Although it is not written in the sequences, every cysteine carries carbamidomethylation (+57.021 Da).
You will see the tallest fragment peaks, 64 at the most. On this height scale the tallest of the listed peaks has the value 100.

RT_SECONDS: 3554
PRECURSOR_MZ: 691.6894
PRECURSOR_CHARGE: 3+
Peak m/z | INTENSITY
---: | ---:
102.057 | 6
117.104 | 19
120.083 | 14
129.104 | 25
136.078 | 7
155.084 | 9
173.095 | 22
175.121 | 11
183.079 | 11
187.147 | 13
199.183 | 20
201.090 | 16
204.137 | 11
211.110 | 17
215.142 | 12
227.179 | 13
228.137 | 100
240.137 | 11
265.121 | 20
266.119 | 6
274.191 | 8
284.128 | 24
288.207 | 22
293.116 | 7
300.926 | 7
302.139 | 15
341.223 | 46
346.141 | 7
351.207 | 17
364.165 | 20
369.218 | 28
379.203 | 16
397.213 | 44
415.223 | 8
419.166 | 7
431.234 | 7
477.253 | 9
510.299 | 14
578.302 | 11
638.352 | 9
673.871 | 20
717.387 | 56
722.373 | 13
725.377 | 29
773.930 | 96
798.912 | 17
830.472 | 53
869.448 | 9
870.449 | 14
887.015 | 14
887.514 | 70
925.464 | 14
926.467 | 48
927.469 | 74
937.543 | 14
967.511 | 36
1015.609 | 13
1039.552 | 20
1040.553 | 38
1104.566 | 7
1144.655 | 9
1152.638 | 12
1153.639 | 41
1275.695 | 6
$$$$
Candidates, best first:
#1 EYAIFPTFHPASIFYNR (prob. 0.90)
PTMs: none
Calculated monoisotopic mass: 2072.0156 Da
Precursor error: +14.8 ppm
Explained intensity: 11%
Cleavages seen: 6 of 16
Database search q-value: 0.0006
Protein match: Uracil-DNA glycosylase (RAK27_17760, A0AAW9JUI1)
Measured neutral mass: 2072.046 Da
Fragment annotation: 175.121 y1, 967.511 y8, 1104.566 y9, 725.377 y12(2+), 798.912 y13(2+), 293.116 b2, 346.141 b3-H2O, 102.057 a1, 265.121 a2, 120.083 immonium F, 136.078 immonium Y
Apparently also in the isolation window: EATLILSAMEKPVLTLCGK, 3+, precursor 692.06. Ions: 201.090 b2, 204.137 y2, 302.139 b3, 415.223 b4, 477.253 y4, 578.302 y5, 887.514 y8, 1015.609 y9, 1144.655 y10, 1275.695 y11

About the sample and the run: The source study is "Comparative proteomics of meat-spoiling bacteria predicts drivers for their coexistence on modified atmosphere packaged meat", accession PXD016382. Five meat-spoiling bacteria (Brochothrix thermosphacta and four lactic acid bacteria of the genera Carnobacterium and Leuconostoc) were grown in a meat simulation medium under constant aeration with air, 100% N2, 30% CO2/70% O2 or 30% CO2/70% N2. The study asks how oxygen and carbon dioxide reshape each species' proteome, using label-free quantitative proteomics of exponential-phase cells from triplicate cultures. Sample conditions: material: bacterial cells; medium: meat simulation medium; time: exponential growth phase. Proteins were cut into peptides with trypsin. Fragmentation: HCD; instrument: Q Exactive HF-X.